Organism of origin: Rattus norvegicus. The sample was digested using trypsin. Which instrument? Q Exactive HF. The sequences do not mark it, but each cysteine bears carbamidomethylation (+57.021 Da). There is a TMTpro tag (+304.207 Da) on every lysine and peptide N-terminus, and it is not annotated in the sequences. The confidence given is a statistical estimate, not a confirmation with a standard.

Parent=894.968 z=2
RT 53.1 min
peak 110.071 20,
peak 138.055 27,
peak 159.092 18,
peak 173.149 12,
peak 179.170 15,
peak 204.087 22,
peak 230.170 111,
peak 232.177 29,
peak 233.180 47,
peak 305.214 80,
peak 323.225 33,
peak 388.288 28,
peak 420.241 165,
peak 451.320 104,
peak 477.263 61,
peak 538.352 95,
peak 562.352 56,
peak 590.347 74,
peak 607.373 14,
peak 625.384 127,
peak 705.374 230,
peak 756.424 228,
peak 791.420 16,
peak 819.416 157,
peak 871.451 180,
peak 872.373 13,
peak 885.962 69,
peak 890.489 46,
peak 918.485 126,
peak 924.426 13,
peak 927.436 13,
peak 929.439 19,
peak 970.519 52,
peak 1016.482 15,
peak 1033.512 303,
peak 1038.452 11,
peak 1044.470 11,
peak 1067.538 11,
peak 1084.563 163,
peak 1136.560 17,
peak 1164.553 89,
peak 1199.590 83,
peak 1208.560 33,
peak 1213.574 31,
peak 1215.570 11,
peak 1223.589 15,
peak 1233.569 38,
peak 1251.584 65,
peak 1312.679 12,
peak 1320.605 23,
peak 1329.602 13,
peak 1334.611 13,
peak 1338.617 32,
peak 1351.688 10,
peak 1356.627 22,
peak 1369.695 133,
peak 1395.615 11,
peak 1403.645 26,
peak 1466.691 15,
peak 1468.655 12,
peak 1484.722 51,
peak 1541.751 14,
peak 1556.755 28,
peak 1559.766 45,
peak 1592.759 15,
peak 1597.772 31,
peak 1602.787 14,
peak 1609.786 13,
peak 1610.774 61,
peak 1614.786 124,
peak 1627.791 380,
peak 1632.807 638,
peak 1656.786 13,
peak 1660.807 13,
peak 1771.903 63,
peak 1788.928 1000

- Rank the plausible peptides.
  1. DGIDNVDMSSK, 99%

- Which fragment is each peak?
  1788.93 → p+
1033.51 → b7+
705.37 → b4+
756.42 → y4+
871.45 → y5+
420.24 → b1+
1084.56 → y7+
819.42 → b5+
1369.70 → y10+
625.38 → y3+
918.49 → b6+
451.32 → y1+
538.35 → y2+
1164.55 → b8+
1199.59 → y8+
305.21 → intact tag
590.35 → b3+
885.96 → p-H2O++
1251.58 → b9+
477.26 → b2+
562.35 → a3+
970.52 → y6+
890.49 → a6+
1233.57 → b9-H2O+
1338.62 → b10+
1320.61 → b10-H2O+
1136.56 → a8+
791.42 → a5+
1016.48 → b7-NH3+
1223.59 → a9+
607.37 → y3-H2O+
1312.68 → y9+
1067.54 → y7-NH3+
1351.69 → y10-H2O+